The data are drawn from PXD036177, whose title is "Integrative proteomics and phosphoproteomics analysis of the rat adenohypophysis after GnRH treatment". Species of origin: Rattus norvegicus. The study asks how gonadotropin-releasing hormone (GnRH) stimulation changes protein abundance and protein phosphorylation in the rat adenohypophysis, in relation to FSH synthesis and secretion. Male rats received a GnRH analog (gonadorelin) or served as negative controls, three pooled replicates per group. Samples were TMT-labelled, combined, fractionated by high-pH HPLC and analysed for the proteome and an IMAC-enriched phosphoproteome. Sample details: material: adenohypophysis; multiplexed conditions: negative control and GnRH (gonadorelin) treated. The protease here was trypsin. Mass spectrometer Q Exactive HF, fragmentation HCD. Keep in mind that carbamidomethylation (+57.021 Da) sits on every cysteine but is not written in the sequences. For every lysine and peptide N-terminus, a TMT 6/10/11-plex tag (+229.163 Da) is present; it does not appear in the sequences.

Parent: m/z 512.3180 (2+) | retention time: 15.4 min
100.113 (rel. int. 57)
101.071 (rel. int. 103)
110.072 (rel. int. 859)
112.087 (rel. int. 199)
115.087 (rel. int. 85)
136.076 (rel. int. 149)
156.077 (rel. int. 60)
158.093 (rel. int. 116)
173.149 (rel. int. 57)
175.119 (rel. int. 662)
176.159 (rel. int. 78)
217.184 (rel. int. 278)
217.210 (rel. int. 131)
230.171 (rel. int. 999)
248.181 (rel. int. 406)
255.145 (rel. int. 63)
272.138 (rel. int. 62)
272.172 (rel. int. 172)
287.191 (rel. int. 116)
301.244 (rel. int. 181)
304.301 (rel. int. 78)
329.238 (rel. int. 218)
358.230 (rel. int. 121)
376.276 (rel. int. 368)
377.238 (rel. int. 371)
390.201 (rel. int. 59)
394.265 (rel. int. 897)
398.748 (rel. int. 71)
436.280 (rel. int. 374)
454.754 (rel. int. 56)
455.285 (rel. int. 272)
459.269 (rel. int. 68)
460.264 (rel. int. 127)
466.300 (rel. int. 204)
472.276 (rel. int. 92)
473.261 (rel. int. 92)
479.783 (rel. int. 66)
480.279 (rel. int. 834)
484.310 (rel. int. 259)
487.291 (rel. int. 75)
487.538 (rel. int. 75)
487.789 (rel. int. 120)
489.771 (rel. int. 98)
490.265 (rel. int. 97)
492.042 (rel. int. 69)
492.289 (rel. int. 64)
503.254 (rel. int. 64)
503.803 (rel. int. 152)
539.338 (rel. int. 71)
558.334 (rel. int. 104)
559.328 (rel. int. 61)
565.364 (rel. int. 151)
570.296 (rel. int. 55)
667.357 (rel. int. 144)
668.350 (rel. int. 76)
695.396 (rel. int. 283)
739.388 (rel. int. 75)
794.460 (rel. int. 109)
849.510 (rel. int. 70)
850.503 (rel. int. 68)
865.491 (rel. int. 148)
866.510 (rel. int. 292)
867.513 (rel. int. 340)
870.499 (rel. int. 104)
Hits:
1) VHVIGNR 0.80
Fragment ions:
| m/z | ion |
|---|---|
| 230.171 | intact tag |
| 110.072 | Imm-H |
| 175.119 | y1 |
| 695.396 | y6 |
| 329.238 | b1 |
| 466.300 | b2 |
| 112.087 | Imm-R-NH3 |
| 301.244 | a1 |
| 503.803 | p-NH3++ |
| 565.364 | b3 |
| 158.093 | y1-NH3 |
| 558.334 | y5 |
| 849.510 | b6 |
| 459.269 | y4 |
| 272.138 | y2-NH3 |